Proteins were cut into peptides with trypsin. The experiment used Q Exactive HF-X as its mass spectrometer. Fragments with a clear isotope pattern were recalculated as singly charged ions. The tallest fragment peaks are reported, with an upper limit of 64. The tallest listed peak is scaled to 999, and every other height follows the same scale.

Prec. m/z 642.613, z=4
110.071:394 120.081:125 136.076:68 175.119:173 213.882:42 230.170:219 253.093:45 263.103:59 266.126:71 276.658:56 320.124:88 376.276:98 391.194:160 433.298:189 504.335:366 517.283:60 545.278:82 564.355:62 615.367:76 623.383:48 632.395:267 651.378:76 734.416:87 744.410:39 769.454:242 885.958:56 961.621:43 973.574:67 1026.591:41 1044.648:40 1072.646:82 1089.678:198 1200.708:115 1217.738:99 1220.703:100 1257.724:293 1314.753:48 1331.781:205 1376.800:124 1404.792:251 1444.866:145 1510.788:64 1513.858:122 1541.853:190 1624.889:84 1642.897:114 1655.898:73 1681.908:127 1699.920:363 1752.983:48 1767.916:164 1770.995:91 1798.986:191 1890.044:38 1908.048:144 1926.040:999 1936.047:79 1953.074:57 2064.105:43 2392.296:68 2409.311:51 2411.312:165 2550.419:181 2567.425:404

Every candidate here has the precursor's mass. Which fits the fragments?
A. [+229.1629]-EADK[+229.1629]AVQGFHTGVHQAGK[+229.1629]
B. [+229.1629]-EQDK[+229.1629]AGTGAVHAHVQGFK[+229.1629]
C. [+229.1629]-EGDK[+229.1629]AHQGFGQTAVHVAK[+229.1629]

[+229.1629]-EADK[+229.1629]AVQGFHTGVHQAGK[+229.1629], candidate A.

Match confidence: confident
Interpreted peaks:
mz,ion
110.071,imm(H)
120.081,imm(F)
230.170,whole tag
266.126,int. HQ
376.276,y1
433.298,y2
504.335,y3
517.283,a3
545.278,b3
615.367,y4-NH3
632.395,y4
769.454,y5
973.574,b5
1026.591,y8
1044.648,a6
1072.646,b6
1200.708,b7
1257.724,b8
1376.800,a9
1404.792,b9
1513.858,a10
1541.853,b10
1624.889,b11-H2O
1642.897,b11
1681.908,b12-H2O
1699.920,b12
1770.995,a13
1798.986,b13
1908.048,a14
1936.047,b14
2064.105,b15
2567.425,p